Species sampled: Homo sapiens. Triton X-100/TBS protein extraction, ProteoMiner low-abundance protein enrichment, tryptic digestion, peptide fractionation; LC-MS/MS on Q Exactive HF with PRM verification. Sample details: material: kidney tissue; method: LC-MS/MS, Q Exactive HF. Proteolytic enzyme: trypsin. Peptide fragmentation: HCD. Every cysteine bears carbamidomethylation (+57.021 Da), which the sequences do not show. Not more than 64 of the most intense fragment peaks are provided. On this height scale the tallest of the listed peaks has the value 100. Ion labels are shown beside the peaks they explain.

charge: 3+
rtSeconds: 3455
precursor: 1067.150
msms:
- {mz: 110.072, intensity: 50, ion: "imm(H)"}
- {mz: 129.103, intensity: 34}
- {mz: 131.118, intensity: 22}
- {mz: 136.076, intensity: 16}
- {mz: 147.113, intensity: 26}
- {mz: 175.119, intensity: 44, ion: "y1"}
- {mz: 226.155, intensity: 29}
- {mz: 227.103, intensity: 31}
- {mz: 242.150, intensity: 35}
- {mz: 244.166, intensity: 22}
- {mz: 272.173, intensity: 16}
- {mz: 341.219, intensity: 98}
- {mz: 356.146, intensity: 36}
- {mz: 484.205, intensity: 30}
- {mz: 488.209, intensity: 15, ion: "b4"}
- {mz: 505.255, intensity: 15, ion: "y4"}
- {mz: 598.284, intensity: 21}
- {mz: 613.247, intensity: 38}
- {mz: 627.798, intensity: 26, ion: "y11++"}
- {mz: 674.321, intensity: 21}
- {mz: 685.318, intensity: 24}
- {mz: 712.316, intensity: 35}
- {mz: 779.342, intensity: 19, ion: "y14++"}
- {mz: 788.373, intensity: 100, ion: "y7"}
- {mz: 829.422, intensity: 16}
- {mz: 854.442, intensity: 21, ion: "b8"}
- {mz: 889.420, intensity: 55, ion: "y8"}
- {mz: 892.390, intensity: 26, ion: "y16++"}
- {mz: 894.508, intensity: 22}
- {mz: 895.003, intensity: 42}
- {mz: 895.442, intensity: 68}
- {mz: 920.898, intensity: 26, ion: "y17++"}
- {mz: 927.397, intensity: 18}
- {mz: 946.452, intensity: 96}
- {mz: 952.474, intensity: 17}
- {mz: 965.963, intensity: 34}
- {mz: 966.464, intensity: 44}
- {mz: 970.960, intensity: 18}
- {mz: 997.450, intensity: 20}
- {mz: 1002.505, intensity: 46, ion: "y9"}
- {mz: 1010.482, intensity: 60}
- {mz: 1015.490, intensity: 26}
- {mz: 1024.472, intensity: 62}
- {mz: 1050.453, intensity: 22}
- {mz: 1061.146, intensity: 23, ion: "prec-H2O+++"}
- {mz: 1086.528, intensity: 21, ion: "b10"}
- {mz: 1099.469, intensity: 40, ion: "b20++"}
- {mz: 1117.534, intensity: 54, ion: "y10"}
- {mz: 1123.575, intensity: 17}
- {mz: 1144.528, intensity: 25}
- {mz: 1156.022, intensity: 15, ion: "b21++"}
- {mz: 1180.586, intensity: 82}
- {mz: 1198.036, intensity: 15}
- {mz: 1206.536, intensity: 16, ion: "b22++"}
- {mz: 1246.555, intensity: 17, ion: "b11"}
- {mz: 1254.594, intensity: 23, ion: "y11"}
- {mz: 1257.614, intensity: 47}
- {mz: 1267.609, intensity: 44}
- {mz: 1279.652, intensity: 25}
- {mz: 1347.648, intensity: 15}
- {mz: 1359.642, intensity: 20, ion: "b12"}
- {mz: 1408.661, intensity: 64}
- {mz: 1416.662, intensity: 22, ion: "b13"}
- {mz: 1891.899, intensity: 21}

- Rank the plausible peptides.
  ESDRPVAVTMCIGPEGDMHDITPGECAVR
Confidence: firm, 99%
Lower-ranked matches: n/a